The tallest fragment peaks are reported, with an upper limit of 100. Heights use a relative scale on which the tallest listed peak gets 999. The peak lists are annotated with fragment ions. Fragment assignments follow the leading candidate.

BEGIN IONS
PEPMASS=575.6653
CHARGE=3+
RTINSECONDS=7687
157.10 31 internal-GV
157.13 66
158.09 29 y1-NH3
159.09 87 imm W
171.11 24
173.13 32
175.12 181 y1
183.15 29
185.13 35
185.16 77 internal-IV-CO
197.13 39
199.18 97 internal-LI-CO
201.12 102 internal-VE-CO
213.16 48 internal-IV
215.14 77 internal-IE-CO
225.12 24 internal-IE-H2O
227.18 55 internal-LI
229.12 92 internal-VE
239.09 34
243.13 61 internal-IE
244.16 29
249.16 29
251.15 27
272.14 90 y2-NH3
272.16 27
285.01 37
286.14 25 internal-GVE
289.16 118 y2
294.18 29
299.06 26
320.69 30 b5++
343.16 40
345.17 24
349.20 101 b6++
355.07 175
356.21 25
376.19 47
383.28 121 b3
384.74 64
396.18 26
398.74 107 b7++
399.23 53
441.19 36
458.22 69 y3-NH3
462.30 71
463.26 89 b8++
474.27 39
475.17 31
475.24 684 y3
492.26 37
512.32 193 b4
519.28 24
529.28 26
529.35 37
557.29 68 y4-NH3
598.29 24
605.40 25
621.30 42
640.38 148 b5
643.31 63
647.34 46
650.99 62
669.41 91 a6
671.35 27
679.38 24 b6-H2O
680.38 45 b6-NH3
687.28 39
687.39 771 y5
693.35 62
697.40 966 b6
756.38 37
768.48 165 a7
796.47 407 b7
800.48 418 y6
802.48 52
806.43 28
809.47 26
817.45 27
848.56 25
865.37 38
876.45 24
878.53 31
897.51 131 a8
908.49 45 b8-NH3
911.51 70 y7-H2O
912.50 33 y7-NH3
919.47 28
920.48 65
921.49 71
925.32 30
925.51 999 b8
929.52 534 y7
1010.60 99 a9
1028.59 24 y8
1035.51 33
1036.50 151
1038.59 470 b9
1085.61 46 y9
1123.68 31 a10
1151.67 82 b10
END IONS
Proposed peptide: RLIEQGVELIVWNR - 99%
Molecular formula: C78H129N23O21
Precursor error: +0.4 ppm
Share of listed intensity explained: 78%
Backbone bonds with an ion: 11 of 13
From protein: 3-hydroxyisobutyrate dehydrogenase (hibD, O66454)
Taxon: Aquifex aeolicus

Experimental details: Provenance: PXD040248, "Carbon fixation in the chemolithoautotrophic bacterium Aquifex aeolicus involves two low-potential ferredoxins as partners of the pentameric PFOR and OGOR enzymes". Species: Aquifex aeolicus. Recorded for this sample: strain: VF5; material: cells; medium: SME mineral medium with H2/CO2 and thiosulfate; time: late exponential phase; extract: soluble fraction. Cleavage enzyme: trypsin. The fragmentation method was HCD, and the measurements were made on Q Exactive.